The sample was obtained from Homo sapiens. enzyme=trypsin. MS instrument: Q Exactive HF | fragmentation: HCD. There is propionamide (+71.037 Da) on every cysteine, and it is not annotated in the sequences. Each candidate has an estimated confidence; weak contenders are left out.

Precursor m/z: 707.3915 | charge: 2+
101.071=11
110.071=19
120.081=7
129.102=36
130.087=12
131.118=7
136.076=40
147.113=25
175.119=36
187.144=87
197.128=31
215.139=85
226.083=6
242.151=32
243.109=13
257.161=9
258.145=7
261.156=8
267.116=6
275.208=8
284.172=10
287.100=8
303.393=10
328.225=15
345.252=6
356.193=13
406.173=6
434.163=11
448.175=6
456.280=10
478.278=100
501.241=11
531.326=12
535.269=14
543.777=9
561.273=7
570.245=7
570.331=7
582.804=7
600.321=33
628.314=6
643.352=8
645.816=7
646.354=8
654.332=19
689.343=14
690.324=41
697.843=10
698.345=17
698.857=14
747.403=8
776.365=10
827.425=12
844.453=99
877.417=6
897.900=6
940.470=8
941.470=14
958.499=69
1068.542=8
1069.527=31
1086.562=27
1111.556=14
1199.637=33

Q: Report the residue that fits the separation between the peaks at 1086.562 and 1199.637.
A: Taking the difference yields 113.075, in agreement with leucine or isoleucine (L/I), residue mass 113.084.

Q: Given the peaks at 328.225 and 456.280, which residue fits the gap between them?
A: The match is glutamine (Q): gap 128.055, residue mass 128.059.

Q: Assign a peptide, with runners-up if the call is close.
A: {"TIIQNPTDQQKK": "99%"}

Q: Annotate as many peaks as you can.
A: 844.453 = y7, 187.144 = a2, 215.139 = b2, 958.499 = y8, 129.102 = y1-H2O, 600.321 = y10^2, 1199.637 = y10, 242.151 = int IQ, 1069.527 = y9-NH3, 197.128 = b2-H2O, 1086.562 = y9, 147.113 = y1, 698.345 = int PTDQQK, 328.225 = b3, 941.470 = y8-NH3, 535.269 = y9-NH3^2, 243.109 = int QN, 356.193 = int IQN, 130.087 = y1-NH3, 827.425 = y7-NH3, 531.326 = y4, 101.071 = imm(Q), 456.280 = b4, 257.161 = int QK, 543.777 = y9^2, 275.208 = y2, 646.354 = y5, 940.470 = y8-H2O, 747.403 = y6, 1068.542 = y9-H2O, 570.331 = b5